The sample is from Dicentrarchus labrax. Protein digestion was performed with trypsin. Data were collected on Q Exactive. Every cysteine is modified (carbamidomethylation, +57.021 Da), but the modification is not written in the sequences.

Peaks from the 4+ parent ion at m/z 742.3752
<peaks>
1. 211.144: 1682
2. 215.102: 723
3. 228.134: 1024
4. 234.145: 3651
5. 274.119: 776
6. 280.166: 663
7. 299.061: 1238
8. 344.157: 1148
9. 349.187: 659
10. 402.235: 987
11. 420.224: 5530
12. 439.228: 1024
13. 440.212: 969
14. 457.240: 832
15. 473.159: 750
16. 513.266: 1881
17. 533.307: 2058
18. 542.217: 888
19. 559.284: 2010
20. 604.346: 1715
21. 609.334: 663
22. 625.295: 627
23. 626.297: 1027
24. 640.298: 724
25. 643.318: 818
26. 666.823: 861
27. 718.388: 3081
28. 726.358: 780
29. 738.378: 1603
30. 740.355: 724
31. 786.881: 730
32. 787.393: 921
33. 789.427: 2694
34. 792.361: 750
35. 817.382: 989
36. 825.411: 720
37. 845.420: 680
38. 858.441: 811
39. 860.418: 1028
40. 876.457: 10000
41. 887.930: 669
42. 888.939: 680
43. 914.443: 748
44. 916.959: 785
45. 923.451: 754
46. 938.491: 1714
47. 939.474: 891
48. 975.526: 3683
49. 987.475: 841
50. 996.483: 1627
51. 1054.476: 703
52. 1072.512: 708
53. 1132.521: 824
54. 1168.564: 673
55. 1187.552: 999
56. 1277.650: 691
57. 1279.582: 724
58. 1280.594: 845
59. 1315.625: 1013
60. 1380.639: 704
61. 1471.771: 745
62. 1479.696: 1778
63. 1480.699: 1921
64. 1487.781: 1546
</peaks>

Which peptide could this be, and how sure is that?
VTEGSTIHLPCHFPLSSQVSANALWSK (99%)

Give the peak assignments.
y(2) 234.145, y(3) 420.224, y(4) 533.307, y(5) 604.346, y(6) 718.388, y(7) 789.427, y(8) 876.457, y(9) 975.526, y(12) 1277.650, y(14) 1487.781, b(8) 825.411, b(9) 938.491, b(12)²⁺ 666.823, b(13) 1479.696, b(13)²⁺ 740.355, b(15)²⁺ 845.420, b(16)²⁺ 888.939, b(18)²⁺ 996.483, y(8)-H2O 858.441, b(17)-H2O²⁺ 923.451, b(18)-H2O²⁺ 987.475, internal LP 211.144, internal QV 228.134, internal WS 274.119, internal SANA 344.157, internal STIH 439.228, internal PLSSQ 513.266, internal PCHF 542.217, b(13) 13C 1480.699

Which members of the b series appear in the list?
b8, b9, b12, b13, b15, b16 and b18.

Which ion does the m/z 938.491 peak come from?
m/z 938.491: b(9), the first 9 residues (VTEGSTIHL), charge 1+.